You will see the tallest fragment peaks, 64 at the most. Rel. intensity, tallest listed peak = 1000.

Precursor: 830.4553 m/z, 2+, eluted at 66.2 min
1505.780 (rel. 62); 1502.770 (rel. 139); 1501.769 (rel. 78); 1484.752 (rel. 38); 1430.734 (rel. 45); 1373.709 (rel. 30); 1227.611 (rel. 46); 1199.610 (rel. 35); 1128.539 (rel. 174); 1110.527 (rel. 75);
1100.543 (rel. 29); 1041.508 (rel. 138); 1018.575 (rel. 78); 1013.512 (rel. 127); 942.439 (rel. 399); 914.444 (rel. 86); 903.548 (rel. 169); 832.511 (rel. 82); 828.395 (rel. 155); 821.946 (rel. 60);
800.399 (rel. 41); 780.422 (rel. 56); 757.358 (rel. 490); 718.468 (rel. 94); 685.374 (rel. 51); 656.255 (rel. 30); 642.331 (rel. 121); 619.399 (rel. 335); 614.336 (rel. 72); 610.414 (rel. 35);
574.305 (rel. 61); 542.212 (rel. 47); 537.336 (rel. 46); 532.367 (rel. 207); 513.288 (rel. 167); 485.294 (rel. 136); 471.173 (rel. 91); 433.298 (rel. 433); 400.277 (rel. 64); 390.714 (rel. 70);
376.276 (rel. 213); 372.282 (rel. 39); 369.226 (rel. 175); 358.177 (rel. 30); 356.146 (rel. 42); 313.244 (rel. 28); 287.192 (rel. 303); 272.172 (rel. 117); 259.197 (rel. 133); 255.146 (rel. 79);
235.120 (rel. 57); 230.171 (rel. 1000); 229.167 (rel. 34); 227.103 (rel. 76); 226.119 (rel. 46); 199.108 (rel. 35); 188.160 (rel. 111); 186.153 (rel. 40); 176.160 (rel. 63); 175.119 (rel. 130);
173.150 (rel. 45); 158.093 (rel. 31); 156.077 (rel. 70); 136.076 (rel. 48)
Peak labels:
ion	m/z
internal PE-CO	199.108
internal PE	227.103
intact tag	230.171
a1	259.197
b1	287.192
internal PEE	356.146
y1	376.276
y2	433.298
internal PEED	471.173
a3	485.294
b3	513.288
y3	532.367
internal PEEDA	542.212
a4	614.336
y4	619.399
b4	642.331
internal PEEDAN	656.255
y5	718.468
b5	757.358
a6	800.399
precursor-NH3^2+	821.946
b6	828.395
y6	832.511
y7	903.548
a7	914.444
b7	942.439
a8	1013.512
y8	1018.575
b8	1041.508
a9	1100.543
b9-H2O	1110.527
b9	1128.539
a10	1199.610
b10	1227.611
y11	1373.709
Best hit: [TMT6plex]-GPEEDANVSVGK[TMT6plex] (near certain)
PTMs: a TMT 6/10/11-plex tag on the N-terminus and a TMT 6/10/11-plex tag on K12
Formula: C65[13C]8H120N16[15N]2O25
Calculated monoisotopic mass: 1658.8881 Da
Mass error: +4.8 ppm
Explained intensity: 75%
Bond coverage: 10 of 11
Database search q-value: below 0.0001
Neutral mass: 1658.896 Da
Residues whose order the peaks leave open: P2-E3

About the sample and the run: The material is from Mus musculus. Sample conditions: material: spinal cord, Triton X-100 insoluble fraction; extract: 0.5% Triton X-100 insoluble fraction. Peptides were produced with trypsin as the protease. Data were collected on Orbitrap Fusion Lumos.